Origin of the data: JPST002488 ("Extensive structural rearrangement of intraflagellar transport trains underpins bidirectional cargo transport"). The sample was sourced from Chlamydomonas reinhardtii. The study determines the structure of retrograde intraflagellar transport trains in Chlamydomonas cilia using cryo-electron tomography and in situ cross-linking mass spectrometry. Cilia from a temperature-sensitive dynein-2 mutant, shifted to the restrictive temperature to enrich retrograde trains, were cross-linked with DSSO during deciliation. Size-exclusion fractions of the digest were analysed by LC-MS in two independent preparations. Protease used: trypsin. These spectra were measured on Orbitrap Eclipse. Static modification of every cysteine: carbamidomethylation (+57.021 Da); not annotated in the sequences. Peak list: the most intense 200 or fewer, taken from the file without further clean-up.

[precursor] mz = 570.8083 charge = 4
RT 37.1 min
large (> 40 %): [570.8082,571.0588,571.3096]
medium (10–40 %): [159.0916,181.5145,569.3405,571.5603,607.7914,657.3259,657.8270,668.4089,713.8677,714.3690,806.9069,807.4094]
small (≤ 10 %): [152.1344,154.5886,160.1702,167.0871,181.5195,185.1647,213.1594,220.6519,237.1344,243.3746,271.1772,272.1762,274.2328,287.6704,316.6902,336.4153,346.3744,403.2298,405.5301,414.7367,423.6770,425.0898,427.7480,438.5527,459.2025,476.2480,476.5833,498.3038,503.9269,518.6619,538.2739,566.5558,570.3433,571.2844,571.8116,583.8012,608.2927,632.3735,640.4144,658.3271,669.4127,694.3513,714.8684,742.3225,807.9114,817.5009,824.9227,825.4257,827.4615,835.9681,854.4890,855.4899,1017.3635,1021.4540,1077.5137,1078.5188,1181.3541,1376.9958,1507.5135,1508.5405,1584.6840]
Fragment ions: y5+ (632.37), y5++ (316.69), y9+ (1077.51), y10++ (607.79), y10+++ (405.53), y11++ (657.33), y11+++ (438.55), y12++ (713.87), y12+++ (476.25), y13++ (806.91), y13+++ (538.27), b4+ (498.30), b6+ (668.41), b7+ (854.49), b7++ (427.75), b14++ (824.92), a6+ (640.41), parent-NH3++++ (566.56), parent++++ (570.81), int. IV-CO (185.16), int. IV (213.16), int. VH (237.13), imm. W (159.09), y12+++ isotope (476.58), parent++++ isotope (571.06), parent++++ 2nd isotope (571.31), parent++++ 3rd isotope (571.56), y10++ isotope (608.29), y11++ isotope (657.83), y11++ 2nd isotope (658.33), b6+ isotope (669.41), y12++ isotope (714.37), y12++ 2nd isotope (714.87), y13++ isotope (807.41), y13++ 2nd isotope (807.91), b14++ isotope (825.43), b7+ isotope (855.49), y9+ isotope (1078.52)
First choice: VRLEAVWIVHNESDTDRIK
P(correct): 90%
Modified residues: none; Precursor error: +0.8 ppm; Share of listed intensity explained: 76%; Bond coverage: 7 of 18; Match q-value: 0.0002; Protein's organism: Chlamydomonas reinhardtii; Order not fixed by the main ion series: V1-E4, A5-V6, N11-D14, T15-K19